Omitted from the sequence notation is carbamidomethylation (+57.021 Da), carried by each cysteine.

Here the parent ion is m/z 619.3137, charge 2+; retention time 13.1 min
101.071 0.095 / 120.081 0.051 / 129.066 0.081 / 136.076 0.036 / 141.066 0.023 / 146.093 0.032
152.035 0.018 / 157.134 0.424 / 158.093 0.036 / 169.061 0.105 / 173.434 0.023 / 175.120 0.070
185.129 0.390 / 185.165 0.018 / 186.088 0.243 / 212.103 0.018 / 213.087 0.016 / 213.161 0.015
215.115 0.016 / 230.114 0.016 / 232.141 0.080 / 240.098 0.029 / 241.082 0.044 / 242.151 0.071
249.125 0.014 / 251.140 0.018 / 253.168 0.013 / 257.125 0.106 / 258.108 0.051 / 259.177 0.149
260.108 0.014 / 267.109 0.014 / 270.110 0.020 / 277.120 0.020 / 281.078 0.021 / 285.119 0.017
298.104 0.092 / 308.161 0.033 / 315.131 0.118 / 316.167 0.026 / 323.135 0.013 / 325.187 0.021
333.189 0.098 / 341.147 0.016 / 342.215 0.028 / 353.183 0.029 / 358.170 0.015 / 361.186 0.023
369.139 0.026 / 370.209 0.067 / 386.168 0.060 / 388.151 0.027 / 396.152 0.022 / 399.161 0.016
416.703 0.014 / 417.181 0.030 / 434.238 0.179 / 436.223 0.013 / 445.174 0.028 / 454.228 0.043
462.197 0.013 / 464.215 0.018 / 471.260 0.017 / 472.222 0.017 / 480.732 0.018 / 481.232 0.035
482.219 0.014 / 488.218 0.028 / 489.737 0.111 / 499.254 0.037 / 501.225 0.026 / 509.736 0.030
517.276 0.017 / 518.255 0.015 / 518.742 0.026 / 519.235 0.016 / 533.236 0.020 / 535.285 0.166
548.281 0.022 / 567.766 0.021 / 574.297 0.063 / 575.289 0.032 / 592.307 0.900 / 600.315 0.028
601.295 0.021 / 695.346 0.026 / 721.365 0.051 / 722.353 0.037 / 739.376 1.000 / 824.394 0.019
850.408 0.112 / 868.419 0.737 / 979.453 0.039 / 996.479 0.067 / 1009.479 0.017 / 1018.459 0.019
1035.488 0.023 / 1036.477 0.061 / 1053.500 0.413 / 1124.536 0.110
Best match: LAGQEFGTTTGR
Match probability: 99%
Could also be: nothing close
Modifications: none; Chemical formula: C52H84N16O19; Theoretical neutral mass: 1236.6099 Da; Error: +2.4 ppm; Precursor neutral mass: 1236.613 Da; Stretches of unproven order: none
Peaks accounted for: 175.12 is y1 +R | 232.14 is y2 +G | 333.19 is y3 +T | 434.24 is y4 +T | 535.29 is y5 +T | 592.31 is y6 +G | 739.38 is y7 +F | 868.42 is y8 +E | 996.48 is y9 +Q | 1053.50 is y10 +G | 1124.54 is y11 +A | 185.13 is b2 +LA | 242.15 is b3 +G | 370.21 is b4 +Q | 499.25 is b5 +E | 158.09 is y1-NH3 | 215.12 is y2-NH3 | 316.17 is y3-NH3 | 517.28 is y5-H2O | 518.26 is y5-NH3 | 574.30 is y6-H2O | 721.37 is y7-H2O | 722.35 is y7-NH3 | 361.19 is y7-H2O++ | 850.41 is y8-H2O | 979.45 is y9-NH3 | 489.74 is y9-H2O++ | 1035.49 is y10-H2O | 1036.48 is y10-NH3 | 518.74 is y10-NH3++ | 353.18 is b4-NH3 | 157.13 is a2 | 342.22 is a4 | 471.26 is a5 | 129.07 is AG internal | 186.09 is GQ internal | 230.11 is QE-CO internal | 240.10 is QE-H2O internal | 249.13 is EF-CO internal | 257.13 is AGQ internal | 258.11 is QE internal | 277.12 is EF internal | 315.13 is GQE internal | 386.17 is AGQE internal | 462.20 is GQEF internal | 101.07 is imm Q | 120.08 is imm F

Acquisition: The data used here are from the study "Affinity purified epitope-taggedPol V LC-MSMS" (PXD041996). The material is from Arabidopsis thaliana. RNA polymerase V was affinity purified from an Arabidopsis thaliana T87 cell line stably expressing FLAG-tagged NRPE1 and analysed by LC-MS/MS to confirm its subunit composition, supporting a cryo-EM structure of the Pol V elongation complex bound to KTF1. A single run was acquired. Conditions of this sample: strain: T87 cell line; material: cultured cells; genotype: stably expressing 3xFLAG-10xHis-NRPE1 and GFP; extract: anti-FLAG affinity purified Pol V complex; medium: JPL3 medium. The enzyme used for digestion was trypsin. Spectra were acquired by HCD fragmentation; the instrument was Q Exactive.